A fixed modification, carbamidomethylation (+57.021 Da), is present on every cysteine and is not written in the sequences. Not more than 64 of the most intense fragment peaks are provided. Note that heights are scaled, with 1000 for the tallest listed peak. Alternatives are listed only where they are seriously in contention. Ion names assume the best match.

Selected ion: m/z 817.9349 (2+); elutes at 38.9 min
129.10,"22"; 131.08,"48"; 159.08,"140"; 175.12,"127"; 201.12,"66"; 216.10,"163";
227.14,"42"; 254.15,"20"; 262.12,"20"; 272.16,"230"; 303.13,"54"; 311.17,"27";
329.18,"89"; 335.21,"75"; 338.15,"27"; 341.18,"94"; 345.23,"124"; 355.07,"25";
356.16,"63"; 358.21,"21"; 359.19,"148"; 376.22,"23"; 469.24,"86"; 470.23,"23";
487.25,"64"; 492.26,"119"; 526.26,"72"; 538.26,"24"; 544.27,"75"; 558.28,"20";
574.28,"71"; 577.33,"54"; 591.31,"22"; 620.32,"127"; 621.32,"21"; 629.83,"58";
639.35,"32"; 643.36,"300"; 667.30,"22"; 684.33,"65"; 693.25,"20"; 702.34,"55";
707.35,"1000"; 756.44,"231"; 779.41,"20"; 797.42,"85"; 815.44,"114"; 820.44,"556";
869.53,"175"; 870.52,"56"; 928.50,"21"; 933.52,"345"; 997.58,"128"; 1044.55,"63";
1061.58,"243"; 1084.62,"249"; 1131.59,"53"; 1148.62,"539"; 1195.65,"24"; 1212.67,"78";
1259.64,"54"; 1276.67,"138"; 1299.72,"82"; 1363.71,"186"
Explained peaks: 175.12 is y1 +R, 345.23 is y3 +GI, 492.26 is y4 +M(ox), 620.32 is y5 +Q, 707.35 is y6 +S, 820.44 is y7 +I, 933.52 is y8 +L, 1061.58 is y9 +Q, 1148.62 is y10 +S, 1276.67 is y11 +Q, 1363.71 is y12 +S, 159.08 is b2 +SA, 272.16 is b3 +L, 359.19 is b4 +S, 487.25 is b5 +Q, 574.28 is b6 +S, 702.34 is b7 +Q, 815.44 is b8 +L, 928.50 is b9 +I, 643.36 is y6-64, 756.44 is y7-64, 869.53 is y8-64, 997.58 is y9-64, 1044.55 is y9-17, 1084.62 is y10-64, 1131.59 is y10-17, 1212.67 is y11-64, 1259.64 is y11-17, 629.83 is y11-18(2+), 254.15 is b3-18, 341.18 is b4-18, 469.24 is b5-18, 684.33 is b7-18, 797.42 is b8-18, 131.08 is a2, 201.12 is internal-LS, 216.10 is internal-SQ, 303.13 is internal-SQS, 311.17 is internal-LSQ-18, 329.18 is internal-LSQ
Match: SALSQSQLISQM(ox)GIR [near certain, 99%]
Molecular formula: C67H119N21O24S | Calculated mass: 1633.8458 Da | Precursor error: +5.8 ppm | Explained intensity: 88% | Neutral mass: 1633.855 Da

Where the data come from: The sample was prepared from Homo sapiens. Fragmentation | HCD.